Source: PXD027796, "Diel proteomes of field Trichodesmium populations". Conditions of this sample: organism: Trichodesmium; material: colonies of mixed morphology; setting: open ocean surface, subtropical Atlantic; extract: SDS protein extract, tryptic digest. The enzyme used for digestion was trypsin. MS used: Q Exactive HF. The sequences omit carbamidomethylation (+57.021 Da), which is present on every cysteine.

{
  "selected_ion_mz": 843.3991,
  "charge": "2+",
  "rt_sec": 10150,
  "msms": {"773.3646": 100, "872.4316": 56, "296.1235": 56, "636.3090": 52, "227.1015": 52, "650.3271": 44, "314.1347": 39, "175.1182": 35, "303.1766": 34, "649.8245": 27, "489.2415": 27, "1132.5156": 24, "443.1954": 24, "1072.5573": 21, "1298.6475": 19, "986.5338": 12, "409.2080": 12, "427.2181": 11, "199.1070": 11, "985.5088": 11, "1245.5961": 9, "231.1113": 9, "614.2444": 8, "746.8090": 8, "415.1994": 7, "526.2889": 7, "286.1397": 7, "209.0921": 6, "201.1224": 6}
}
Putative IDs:
1. (-17.03)-QFEPESIVHFGEQR	secure
Elemental formula: C76H108N20O24
Theoretical neutral mass: 1684.7845 Da
Precursor error: -0.5 ppm
Intensity explained: 81%
Bond coverage: 9 of 13
Stretches of unproven order: Q1-E3, P4-E5, G11-E12
Labelled peaks:
* 175.1182 = y1
* 199.1070 = internal-EP-28
* 201.1224 = internal-SI
* 209.0921 = internal-EP-18
* 227.1015 = internal-EP
* 231.1113 = a2
* 296.1235 = internal-PES-18
* 303.1766 = y2
* 314.1347 = internal-PES
* 415.1994 = y3-17
* 427.2181 = internal-PESI
* 489.2415 = y4
* 526.2889 = internal-PESIV
* 614.2444 = b5
* 636.3090 = y5
* 649.8245 = y11^2
* 773.3646 = y6
* 872.4316 = y7
* 985.5088 = y8
* 1072.5573 = y9
* 1298.6475 = y11